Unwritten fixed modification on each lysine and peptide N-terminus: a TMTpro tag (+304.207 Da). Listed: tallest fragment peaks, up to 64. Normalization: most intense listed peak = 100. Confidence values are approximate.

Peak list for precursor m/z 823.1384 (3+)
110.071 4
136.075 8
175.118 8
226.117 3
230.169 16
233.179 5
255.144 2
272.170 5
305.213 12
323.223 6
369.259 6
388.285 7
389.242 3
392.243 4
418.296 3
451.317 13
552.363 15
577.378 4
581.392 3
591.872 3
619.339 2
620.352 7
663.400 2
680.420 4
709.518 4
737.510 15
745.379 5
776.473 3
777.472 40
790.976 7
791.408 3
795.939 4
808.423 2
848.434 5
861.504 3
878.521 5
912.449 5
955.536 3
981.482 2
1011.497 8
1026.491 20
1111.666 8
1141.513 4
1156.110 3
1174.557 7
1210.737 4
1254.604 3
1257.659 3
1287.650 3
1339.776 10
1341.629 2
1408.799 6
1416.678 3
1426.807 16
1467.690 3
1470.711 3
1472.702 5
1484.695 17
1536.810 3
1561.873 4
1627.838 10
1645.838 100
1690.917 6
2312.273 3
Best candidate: KPYNVESYTPQTK
Conf.: 0.99
PTMs: only the fixed ones | Monoisotopic mass: 2466.3940 Da | Error: -0.3 ppm | Protein: Complement component C8 beta chain (C8b, Q8BH35) | Residues: 211-223 | Protein's organism: Mus musculus
Matched peaks:
136.075  imm Y
305.213  cleaved tag
369.259  b1²⁺
389.242  y4²⁺
451.317  y1
552.363  y2
663.400  y3-NH3
680.420  y3
709.518  a1
737.510  b1
777.472  y4
878.521  y5
1111.666  b4
1210.737  b5
1257.659  y8
1339.776  b6
1408.799  b7-H2O
1426.807  b7
1690.917  b9

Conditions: Organism: Mus musculus. Digested with trypsin. Spectra from Orbitrap Fusion Lumos.